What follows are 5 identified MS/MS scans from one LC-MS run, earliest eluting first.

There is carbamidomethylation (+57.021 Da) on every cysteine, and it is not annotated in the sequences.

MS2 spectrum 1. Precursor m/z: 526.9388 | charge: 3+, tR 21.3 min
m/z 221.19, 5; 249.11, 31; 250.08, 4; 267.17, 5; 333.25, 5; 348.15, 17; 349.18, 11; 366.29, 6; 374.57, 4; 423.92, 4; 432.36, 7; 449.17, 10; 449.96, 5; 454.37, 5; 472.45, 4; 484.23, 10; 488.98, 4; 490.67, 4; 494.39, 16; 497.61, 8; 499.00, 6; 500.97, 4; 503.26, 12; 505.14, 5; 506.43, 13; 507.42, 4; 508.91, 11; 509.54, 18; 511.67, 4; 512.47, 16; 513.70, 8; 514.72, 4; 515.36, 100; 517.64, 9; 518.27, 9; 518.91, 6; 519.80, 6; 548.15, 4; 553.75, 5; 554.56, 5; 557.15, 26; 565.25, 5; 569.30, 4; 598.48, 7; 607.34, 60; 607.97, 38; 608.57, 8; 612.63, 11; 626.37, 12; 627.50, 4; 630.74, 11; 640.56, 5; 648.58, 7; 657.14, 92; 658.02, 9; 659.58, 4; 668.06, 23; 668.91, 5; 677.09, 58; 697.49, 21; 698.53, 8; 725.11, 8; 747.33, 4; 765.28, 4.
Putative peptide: EHVTTNTVAGHVASR
Est. probability: 99%
Also possible: n/a
Explained peaks:
249.11  b2-H2O
267.17  b2
333.25  y3
348.15  b3-H2O
366.29  b3
449.17  b4-H2O or y9++
484.23  y14+++
506.43  y10++
557.15  y11++
569.30  y5
607.34  y12++
626.37  y6
627.50  y6 iso1
657.14  y13++
697.49  y7
698.53  y7 iso1

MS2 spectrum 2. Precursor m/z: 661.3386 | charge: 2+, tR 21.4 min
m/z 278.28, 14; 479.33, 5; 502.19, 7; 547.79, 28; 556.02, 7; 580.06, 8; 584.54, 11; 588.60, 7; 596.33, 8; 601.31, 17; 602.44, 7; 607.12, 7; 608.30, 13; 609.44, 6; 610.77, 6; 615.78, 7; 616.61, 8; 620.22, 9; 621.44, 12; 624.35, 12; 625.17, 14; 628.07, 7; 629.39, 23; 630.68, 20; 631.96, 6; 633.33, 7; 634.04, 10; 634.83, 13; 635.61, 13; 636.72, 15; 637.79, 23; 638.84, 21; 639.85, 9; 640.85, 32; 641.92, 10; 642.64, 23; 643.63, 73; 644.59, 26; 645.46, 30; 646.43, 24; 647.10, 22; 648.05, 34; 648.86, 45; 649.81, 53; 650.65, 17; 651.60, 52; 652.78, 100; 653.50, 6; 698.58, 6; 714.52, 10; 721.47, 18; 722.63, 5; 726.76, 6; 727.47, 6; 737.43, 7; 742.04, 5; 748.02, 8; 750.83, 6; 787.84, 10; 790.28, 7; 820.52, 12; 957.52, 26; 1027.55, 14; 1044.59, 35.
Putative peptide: INHHVISAGDMK
Est. probability: 99%
Also possible: n/a
Explained peaks:
278.28  y2
479.33  y9++
502.19  b4
547.79  y10++
584.54  b5-NH3
601.31  b5
602.44  b5 iso1
608.30  y6
609.44  y6 iso1
652.78  prec-H2O++
714.52  b6
721.47  y7
722.63  y7 iso1
820.52  y8
957.52  y9
1027.55  b10-NH3
1044.59  b10

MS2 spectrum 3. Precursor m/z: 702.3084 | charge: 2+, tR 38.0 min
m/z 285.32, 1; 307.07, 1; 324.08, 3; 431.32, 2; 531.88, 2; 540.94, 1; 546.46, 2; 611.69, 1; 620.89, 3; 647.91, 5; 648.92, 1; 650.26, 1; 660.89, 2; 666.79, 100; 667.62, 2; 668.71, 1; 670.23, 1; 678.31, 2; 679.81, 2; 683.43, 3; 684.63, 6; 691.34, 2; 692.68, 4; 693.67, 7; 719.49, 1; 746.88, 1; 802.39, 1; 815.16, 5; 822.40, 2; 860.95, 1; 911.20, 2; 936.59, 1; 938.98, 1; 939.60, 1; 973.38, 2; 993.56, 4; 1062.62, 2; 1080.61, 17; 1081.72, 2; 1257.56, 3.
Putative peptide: YCSGNIYDFHK
Est. probability: 99%
Also possible: n/a
Explained peaks:
324.08  b2
431.32  y3
546.46  y4
691.34  y5-H2O
822.40  y6
973.38  b8
993.56  y8
1080.61  y9
1081.72  y9 iso1
1257.56  b10

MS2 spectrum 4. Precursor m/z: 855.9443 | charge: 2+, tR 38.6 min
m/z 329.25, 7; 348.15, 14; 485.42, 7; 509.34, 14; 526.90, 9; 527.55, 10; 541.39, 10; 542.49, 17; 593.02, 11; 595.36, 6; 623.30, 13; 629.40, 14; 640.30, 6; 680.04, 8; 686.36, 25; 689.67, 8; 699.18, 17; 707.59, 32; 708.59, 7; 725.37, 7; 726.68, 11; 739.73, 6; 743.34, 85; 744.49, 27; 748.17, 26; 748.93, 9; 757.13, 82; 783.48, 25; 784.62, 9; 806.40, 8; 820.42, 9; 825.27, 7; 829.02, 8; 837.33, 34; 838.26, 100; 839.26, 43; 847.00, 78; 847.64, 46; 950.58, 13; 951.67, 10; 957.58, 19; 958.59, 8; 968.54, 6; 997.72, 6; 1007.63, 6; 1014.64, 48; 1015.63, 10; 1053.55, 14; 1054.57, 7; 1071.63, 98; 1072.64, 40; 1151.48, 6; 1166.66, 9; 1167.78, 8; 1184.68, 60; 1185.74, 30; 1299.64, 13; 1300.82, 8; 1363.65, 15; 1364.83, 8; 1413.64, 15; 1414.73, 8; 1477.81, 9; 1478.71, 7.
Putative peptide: VVVNDLGGTLGGSGHNSK
Est. probability: 99%
Also possible: n/a
Explained peaks:
348.15  y3
485.42  y4
509.34  b5-H2O
527.55  b5 or y12-H2O++
542.49  y5
593.02  y13++
623.30  b6-NH3
629.40  y6
640.30  b6
686.36  y7
707.59  y15++
725.37  y8-H2O
739.73  b16++
743.34  y8
744.49  y8 iso1
748.17  y16-H2O++
757.13  y16++
806.40  y17++
847.00  prec-H2O++
950.58  b10-H2O
957.58  y10
958.59  y10 iso1
968.54  b10
1007.63  b11-H2O
1014.64  y11
1015.63  y11 iso1
1053.55  y12-H2O
1071.63  y12
1072.64  y12 iso1
1151.48  b13-H2O
1166.66  y13-H2O
1167.78  y13-H2O iso1
1184.68  y13
1185.74  y13 iso1
1299.64  y14
1300.82  y14 iso1
1363.65  b15
1364.83  b15 iso1
1413.64  y15
1414.73  y15 iso1
1477.81  b16
1478.71  b16 iso1

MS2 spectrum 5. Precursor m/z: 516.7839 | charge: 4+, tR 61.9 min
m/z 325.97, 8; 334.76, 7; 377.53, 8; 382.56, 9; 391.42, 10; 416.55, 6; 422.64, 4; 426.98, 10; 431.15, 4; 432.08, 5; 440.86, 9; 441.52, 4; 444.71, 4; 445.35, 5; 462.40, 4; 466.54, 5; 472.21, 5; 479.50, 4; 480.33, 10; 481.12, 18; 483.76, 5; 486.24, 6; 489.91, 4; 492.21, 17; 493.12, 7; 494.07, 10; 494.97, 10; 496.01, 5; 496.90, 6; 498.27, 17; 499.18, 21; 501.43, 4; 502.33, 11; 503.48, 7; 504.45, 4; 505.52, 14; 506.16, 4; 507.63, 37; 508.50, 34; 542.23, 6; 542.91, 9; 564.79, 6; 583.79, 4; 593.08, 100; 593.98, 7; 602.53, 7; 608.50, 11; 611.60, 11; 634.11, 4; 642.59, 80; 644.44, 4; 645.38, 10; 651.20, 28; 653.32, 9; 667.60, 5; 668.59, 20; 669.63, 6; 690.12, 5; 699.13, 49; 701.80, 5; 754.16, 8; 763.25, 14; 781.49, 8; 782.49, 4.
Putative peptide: IKNPSQIVTTLDHDIQNK
Est. probability: 99%
Also possible: n/a
Explained peaks:
391.42  b7++
440.86  b8++
502.33  y4
593.08  y10++
608.50  y16+++
642.59  y11++
651.20  y17+++ or b6-NH3
699.13  y12++
763.25  y13++
781.49  b7
782.49  b7 iso1

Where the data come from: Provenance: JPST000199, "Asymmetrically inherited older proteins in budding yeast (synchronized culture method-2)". The sample under study is from Saccharomyces cerevisiae. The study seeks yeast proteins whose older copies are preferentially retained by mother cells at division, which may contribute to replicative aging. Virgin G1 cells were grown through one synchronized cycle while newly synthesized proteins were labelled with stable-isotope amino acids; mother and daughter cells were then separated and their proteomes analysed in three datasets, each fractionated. Sample details: run type: fraction series; material: daughter cells; time: one synchronized cell cycle from virgin G1 cells; fraction: 16. Proteolytic enzyme: trypsin. The spectra were recorded on LTQ Orbitrap. Expect fragment mass errors of up to 0.5 m/z.